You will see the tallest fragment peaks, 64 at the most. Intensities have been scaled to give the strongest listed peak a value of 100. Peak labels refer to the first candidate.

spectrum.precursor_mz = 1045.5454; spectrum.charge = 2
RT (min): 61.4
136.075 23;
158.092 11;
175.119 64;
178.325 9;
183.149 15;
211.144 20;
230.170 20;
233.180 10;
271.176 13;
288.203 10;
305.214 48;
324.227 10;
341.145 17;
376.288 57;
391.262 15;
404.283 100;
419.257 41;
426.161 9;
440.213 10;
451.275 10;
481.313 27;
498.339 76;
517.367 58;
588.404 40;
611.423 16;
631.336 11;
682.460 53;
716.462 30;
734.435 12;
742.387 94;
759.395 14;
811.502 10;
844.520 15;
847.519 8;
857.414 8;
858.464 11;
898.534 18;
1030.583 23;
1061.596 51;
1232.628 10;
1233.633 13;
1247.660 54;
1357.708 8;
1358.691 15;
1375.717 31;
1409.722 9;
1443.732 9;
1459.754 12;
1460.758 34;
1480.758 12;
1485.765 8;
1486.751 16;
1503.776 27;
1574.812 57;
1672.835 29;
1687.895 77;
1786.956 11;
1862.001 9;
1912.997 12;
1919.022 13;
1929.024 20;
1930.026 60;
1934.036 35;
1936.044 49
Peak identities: y(1) +R = 175.119, y(6) = 742.387, y(7) +D = 857.414, y(10) +YLV = 1232.628, y(12) +QV = 1459.754, b(1) +[TMTpro]-N = 419.257, b(3) +PD = 631.336, b(4) +Q = 759.395, b(5) +V = 858.464, y(1)-NH3 = 158.092, a(1) = 391.262, PDQ internal = 341.145, PDQV internal = 440.213, imm(Y) = 136.075, cleaved tag = 305.214, y(10) 13C = 1233.633
Ranking: {"[TMTpro]-NPDQVYLVDYGLAYR": "99%"}
Mods: a TMTpro tag on the N-terminus | Molecular formula: C90[13C]7H145N21[15N]2O28 | Theoretical neutral mass: 2089.0805 Da | Error: -2.0 ppm | Organism: Homo sapiens | Stretches of unproven order: P2-D3, Y6-V8, Y10-Y14

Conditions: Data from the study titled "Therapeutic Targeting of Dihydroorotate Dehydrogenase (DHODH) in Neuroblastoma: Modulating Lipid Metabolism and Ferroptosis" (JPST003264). organism=Homo sapiens. The study tests whether the multi-kinase inhibitor Regorafenib acts through DHODH inhibition in neuroblastoma. Proteomes of SK-N-BE(2)C cells treated with Regorafenib or DMSO were compared with DHODH shRNA knockdown and LacZ control cells, three biological replicates each. All samples were multiplexed in one TMTpro 18-plex set and fractionated. Sample conditions: strain: SK-N-BE(2)C; material: cells; medium: DMEM with 10% fetal bovine serum; mixed conditions: Regorafenib vs DMSO vehicle, DHODH shRNA knockdown vs LacZ control; fraction: fraction 7. Digestion enzyme: trypsin. Fragmentation was carried out by HCD, with Orbitrap Fusion Lumos as the instrument.